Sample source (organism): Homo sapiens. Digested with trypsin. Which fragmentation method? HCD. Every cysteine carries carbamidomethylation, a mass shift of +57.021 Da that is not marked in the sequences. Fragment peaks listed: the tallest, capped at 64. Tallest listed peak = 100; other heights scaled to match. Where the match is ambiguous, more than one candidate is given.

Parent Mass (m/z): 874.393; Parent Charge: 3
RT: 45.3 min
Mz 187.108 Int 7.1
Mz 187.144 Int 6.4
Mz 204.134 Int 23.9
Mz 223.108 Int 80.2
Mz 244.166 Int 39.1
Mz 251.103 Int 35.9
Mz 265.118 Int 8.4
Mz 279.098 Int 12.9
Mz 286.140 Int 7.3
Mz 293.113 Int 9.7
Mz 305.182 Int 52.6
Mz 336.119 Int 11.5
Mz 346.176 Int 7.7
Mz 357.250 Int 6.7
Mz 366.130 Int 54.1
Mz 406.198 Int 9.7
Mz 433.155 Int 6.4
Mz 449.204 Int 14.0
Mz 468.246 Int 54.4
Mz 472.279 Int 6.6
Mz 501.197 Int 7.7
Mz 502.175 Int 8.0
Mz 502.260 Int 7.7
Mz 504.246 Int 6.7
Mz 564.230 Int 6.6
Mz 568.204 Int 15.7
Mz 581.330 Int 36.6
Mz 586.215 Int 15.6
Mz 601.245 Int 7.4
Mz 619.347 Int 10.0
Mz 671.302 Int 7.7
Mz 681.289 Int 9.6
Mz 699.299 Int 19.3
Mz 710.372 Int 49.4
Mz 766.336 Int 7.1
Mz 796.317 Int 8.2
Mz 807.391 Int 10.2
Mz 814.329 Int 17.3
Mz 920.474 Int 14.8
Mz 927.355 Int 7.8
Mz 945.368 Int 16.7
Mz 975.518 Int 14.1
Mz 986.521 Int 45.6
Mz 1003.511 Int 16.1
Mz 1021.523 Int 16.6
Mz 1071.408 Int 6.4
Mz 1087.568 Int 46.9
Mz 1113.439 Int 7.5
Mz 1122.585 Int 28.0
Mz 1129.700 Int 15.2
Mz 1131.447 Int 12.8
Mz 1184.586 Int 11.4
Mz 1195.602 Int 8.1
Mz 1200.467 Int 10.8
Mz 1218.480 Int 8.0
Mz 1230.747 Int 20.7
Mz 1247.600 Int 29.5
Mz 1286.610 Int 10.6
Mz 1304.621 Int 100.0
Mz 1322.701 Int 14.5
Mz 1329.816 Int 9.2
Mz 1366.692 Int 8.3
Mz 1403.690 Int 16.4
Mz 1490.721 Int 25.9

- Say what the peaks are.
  [(187.108, "y(2)-NH3"), (204.134, "y(2)"), (223.108, "a(2)"), (251.103, "b(2)"), (265.118, "int YT"), (279.098, "int YD"), (286.140, "int GID"), (293.113, "int YE"), (305.182, "y(3)"), (336.119, "int DYG"), (366.130, "b(3)"), (406.198, "int LYE"), (433.155, "int DMW"), (449.204, "int DYGI"), (468.246, "y(4)"), (568.204, "b(5)-H2O"), (581.330, "y(5)"), (586.215, "b(5)"), (671.302, "a(6)"), (681.289, "b(6)-H2O"), (699.299, "b(6)"), (710.372, "y(6)"), (796.317, "b(7)-H2O"), (814.329, "b(7)"), (927.355, "b(8)-H2O"), (945.368, "b(8)"), (986.521, "y(8)"), (1087.568, "y(9)"), (1113.439, "b(9)-H2O"), (1131.447, "b(9)"), (1200.467, "b(10)-H2O"), (1218.480, "b(10)"), (1247.600, "y(10)"), (1286.610, "y(11)-H2O"), (1304.621, "y(11)"), (1403.690, "y(12)"), (1490.721, "y(13)")]

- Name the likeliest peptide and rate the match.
  SYDYGIDMWSVGCTLYELYTGK
P(correct): 0.99

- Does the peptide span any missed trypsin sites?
  Missed cleavages: none.

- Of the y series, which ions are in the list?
  y2, y3, y4, y5, y6, y8, y9, y10, y11, y12 and y13.

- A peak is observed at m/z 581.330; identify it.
  The identity of the m/z 581.330 peak is y(5): the last 5 residues (LYTGK), charge 1+.